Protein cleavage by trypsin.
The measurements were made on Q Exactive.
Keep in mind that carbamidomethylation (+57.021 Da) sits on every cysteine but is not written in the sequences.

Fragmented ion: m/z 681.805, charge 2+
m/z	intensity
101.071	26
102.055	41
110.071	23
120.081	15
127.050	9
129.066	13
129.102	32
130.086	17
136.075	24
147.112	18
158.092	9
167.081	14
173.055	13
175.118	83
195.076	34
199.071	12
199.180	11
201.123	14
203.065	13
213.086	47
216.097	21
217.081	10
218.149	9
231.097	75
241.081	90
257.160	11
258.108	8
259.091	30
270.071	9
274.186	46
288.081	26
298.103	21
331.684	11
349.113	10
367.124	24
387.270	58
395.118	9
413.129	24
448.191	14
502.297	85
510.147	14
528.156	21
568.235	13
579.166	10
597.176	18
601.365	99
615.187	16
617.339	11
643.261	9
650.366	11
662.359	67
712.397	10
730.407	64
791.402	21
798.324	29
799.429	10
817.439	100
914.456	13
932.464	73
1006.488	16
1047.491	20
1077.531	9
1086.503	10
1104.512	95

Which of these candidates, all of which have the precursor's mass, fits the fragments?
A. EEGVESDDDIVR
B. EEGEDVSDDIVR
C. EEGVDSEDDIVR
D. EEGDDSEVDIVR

Option D.

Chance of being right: 99%
Identified fragments: a1 at 102.055; y1-NH3 at 158.092; internal GD at 173.055; y1 at 175.118; internal SE-H2O at 199.071; internal DS at 203.065; internal SE at 217.081; a2 at 231.097; b2-H2O at 241.081; y2-NH3 at 257.160; b2 at 259.091; y2 at 274.186; internal GDD at 288.081; b3-H2O at 298.103; y3 at 387.270; b4-H2O at 413.129; y4 at 502.297; b5-H2O at 528.156; y5 at 601.365; b6-H2O at 615.187; y6-H2O at 712.397; y6 at 730.407; y7-H2O at 799.429; y7 at 817.439; y8-H2O at 914.456; y8 at 932.464; y9 at 1047.491; y10-H2O at 1086.503; y10 at 1104.512